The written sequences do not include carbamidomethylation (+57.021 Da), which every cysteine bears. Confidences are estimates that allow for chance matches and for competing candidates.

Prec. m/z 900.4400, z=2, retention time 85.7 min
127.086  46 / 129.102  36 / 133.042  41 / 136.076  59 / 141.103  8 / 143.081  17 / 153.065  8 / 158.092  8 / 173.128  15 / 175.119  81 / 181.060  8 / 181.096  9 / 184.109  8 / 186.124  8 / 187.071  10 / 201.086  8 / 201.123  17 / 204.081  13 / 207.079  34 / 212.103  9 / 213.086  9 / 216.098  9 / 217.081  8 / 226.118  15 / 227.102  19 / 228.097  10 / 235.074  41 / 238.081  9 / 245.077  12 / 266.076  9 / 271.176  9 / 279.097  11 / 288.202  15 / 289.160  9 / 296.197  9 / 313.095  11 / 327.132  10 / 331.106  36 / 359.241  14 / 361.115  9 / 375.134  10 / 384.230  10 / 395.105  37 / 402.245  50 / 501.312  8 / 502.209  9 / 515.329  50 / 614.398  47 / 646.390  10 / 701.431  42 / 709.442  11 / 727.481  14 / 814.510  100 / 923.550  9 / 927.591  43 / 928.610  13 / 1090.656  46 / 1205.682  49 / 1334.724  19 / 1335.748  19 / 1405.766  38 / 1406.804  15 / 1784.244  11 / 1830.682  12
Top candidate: M(ox)SCAEDYLSLVLNRL
Estimated confidence: secure, 99%
Modified residues: oxidation on M1; Monoisotopic mass: 1798.8594 Da; Intensity explained: 58%; From protein: Albumin (ALB, A0A6I9IHM8); Location: 469-483; Taxon: Vicugna pacos; Precursor neutral mass: 1798.865 Da; Termini: one end was not made by the enzyme
Ion assignments: 288.202 [y2] | 402.245 [y3] | 515.329 [y4] | 614.398 [y5] | 727.481 [y6] | 814.510 [y7] | 927.591 [y8] | 1090.656 [y9] | 1205.682 [y10] | 1334.724 [y11] | 1405.766 [y12] | 235.074 [b2] | 395.105 [b3] | 271.176 [y2-NH3] | 331.106 [b3-CH4SO] | 207.079 [a2] | 173.128 [internal-LS-CO] | 201.086 [internal-AE] | 201.123 [internal-LS] | 217.081 [internal-ED-CO] | 245.077 [internal-ED] | 279.097 [internal-DY] | 361.115 [internal-CAE] | 133.042 [immonium C(cam)] | 136.076 [immonium Y]

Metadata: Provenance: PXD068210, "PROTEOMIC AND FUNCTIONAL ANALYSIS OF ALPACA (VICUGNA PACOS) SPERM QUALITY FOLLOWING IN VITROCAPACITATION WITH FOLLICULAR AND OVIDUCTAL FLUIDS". Source organism: Vicugna pacos. The sample: material: follicular fluid; time: preovulatory (7-9 mm follicles). Protein cleavage by trypsin. Fragmentation was carried out by HCD, with Q Exactive as the instrument.